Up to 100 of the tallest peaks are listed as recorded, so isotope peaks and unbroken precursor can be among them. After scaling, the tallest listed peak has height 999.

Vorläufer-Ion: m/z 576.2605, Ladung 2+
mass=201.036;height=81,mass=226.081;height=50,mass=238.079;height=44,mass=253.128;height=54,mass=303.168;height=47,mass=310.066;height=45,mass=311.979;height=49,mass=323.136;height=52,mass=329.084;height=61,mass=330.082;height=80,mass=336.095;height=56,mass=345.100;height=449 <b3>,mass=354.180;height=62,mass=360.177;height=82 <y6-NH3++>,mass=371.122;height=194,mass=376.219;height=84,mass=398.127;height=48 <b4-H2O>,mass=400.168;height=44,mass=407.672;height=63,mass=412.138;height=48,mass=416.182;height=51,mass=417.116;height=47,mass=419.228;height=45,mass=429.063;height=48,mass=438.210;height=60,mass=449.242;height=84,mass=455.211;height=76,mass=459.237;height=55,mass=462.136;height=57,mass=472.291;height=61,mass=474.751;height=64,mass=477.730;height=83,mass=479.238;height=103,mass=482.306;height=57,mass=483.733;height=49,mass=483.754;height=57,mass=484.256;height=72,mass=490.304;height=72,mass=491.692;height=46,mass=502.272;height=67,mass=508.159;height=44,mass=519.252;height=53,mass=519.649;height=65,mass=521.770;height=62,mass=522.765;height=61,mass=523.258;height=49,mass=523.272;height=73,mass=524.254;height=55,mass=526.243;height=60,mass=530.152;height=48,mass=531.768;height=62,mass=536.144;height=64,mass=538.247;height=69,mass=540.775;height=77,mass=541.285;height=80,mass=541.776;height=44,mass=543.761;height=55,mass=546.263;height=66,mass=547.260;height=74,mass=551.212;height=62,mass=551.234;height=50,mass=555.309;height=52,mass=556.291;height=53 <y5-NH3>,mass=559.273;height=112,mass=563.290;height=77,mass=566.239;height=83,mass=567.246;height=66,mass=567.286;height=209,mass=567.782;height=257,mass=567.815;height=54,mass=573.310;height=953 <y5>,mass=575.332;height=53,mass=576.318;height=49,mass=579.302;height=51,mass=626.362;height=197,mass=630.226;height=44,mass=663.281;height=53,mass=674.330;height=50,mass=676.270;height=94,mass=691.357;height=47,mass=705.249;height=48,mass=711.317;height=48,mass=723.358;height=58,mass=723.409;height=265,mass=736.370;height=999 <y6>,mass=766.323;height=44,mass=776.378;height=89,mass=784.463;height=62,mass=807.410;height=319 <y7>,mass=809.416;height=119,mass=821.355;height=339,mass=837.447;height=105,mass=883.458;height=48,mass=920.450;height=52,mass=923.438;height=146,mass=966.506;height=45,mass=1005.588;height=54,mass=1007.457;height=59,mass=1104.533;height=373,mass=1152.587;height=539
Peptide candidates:
#1 DNDAYGNVQR [90%]
Modified residues: none
Chemical formula: C46H70N16O19
Explained intensity: 27%
Cleavages seen: 3 of 9
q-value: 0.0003
Protein match: Zinc metalloprotease (CCNA_03619, A0A0H3CCN8)
Residues: 463-472
Protein's organism: Caulobacter vibrioides

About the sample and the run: The sample material stems from Caulobacter vibrioides NA1000. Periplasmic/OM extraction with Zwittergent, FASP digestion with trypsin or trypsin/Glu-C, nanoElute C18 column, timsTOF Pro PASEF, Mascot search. Conditions of this sample: strain: NA1000; medium: PYE. Proteins were digested with trypsin. The experiment used timsTOF Pro as its mass spectrometer.